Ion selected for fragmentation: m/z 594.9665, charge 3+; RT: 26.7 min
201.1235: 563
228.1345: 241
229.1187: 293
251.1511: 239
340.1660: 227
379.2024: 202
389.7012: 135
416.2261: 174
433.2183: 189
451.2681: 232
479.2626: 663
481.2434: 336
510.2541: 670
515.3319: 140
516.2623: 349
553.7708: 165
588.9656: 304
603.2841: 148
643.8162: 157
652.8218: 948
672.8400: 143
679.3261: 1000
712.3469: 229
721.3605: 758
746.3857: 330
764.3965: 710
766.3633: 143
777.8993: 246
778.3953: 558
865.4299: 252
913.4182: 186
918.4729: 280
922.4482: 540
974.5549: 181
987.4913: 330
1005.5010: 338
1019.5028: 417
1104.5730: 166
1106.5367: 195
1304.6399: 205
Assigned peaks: 379.2024 = y3+, 516.2623 = y4+, 679.3261 = y5+, 340.1660 = y5++, 778.3953 = y6+, 389.7012 = y6++, 865.4299 = y7+, 433.2183 = y7++, 922.4482 = y8+, 1019.5028 = y9+, 510.2541 = y9++, 1106.5367 = y10+, 553.7708 = y10++, 1304.6399 = y12+, 652.8218 = y12++, 777.8993 = y14++, 229.1187 = b2+, 479.2626 = b4+, 764.3965 = b7+, 918.4729 = b9+, 1005.5010 = b10+, 1104.5730 = b11+, 643.8162 = y12-H2O++, 712.3469 = y13-H2O++, 746.3857 = b7-H2O+, 987.4913 = b10-H2O+, 201.1235 = a2+, 451.2681 = a4+, 588.9656 = prec-H2O+++, 251.1511 = int LH
Proposed peptides: {"DILHPTSPGSVYHMTK": "very high"}
Calculated monoisotopic mass: 1781.8771 Da; Explained intensity: 82%; Cleavages seen: 10 of 15; Precursor neutral mass: 1781.878 Da; Order not fixed by the main ion series: D1-I2, L3-H4, P5-T6, M14-K16

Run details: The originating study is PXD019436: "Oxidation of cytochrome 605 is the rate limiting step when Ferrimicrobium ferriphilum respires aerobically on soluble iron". The biological material was derived from Ferrimicrobium acidiphilum DSM 19497. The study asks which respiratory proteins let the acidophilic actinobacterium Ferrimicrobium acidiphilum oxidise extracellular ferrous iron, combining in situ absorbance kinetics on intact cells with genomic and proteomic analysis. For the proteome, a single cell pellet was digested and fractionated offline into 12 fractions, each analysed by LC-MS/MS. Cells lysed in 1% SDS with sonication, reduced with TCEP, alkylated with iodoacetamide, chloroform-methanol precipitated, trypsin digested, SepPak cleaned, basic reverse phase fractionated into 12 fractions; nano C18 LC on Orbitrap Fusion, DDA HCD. The sample: strain: DSM 19497; material: cells. The enzyme used for digestion was trypsin. Measured on Orbitrap Fusion (HCD).